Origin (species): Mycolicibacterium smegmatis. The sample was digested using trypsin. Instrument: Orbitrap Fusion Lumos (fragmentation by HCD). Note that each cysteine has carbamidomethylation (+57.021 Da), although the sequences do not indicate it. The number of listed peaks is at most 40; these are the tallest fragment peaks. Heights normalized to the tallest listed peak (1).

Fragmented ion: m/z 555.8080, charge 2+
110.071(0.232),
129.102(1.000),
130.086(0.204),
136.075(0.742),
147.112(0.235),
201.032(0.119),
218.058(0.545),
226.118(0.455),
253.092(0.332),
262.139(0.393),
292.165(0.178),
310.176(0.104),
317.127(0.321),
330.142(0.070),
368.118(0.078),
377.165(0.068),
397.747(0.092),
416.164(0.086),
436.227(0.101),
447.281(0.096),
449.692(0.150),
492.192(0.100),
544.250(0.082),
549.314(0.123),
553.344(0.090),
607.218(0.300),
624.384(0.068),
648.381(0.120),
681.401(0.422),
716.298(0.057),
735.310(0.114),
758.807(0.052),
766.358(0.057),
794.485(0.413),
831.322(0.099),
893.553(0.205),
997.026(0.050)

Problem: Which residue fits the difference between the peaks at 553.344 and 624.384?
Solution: The two peaks differ by 71.040; this matches alanine (A), residue mass 71.037.

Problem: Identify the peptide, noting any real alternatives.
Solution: GCVLGAHAVVK
Match probability: 0.99

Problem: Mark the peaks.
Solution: 110.071 (imm H) | 129.102 (y1-H2O) | 130.086 (y1-NH3) | 147.112 (y1) | 218.058 (b2) | 317.127 (b3) | 397.747 (y8 2+) | 447.281 (y9 2+) | 553.344 (y5) | 624.384 (y6) | 681.401 (y7) | 766.358 (b8) | 794.485 (y8) | 893.553 (y9)

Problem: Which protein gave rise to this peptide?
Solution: Hexapeptide transferase family protein (MSMEI_1024, I7FB24), residues 187 to 197.

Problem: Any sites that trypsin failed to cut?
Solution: Missed cleavages: none.

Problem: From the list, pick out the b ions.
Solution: b2, b3 and b8.

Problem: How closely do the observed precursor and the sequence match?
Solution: The expected m/z is 555.8081, making the error -0.1 ppm.